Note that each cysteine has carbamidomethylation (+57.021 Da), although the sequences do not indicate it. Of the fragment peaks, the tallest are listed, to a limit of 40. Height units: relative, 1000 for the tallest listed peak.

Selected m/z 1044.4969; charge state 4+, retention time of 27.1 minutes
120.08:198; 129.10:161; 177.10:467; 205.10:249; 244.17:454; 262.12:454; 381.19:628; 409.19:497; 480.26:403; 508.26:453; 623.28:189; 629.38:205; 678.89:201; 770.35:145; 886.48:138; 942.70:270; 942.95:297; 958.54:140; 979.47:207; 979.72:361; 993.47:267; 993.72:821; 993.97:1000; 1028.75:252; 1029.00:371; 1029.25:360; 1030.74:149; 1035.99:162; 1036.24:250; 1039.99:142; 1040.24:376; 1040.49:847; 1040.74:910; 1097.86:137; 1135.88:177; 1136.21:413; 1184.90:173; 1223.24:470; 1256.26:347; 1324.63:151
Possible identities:
#1 GFGFVDFNSEEDAKAAKEAM(ox)EDGEIDGNKVTLDWAKPK: 90%
Modifications: oxidation on M20; Formula: C183H276N46O64S; Monoisotopic mass: 4173.9477 Da; Protein's organism: Homo sapiens; Measured neutral mass: 4173.958 Da
Identified fragments: 120.08 imm. F | 129.10 y1-H2O | 177.10 a2 | 205.10 b2 | 244.17 y2 | 262.12 b3 | 381.19 a4 | 409.19 b4 | 480.26 a5 | 508.26 b5 | 623.28 b6 | 629.38 y5 | 678.89 y12 2+ | 770.35 b7 | 958.54 y8 | 993.47 y36 4+ | 993.72 y36 4+ 13C | 993.97 y36 4+ 13C2 | 1039.99 p-H2O 4+ | 1040.24 p-NH3 4+ | 1040.49 p-NH3 4+ 13C | 1040.74 p-NH3 4+ 13C2 | 1097.86 y30 3+ | 1135.88 y31 3+ | 1136.21 y31 3+ 13C | 1184.90 y32 3+ | 1223.24 y33 3+ | 1256.26 y34 3+

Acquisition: The sample originates from Homo sapiens. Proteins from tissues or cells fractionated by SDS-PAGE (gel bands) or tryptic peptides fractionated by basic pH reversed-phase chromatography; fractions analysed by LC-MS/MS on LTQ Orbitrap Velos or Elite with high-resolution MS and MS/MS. Recorded for this sample: clinical group: histologically normal; time: fetal; material: ovary; extract: basic reversed-phase peptide fractionation; method: basic reversed-phase fractionation, LTQ Orbitrap Velos; fraction: 22. Enzymatic digestion was performed using trypsin. The peptide ions were fragmented by HCD.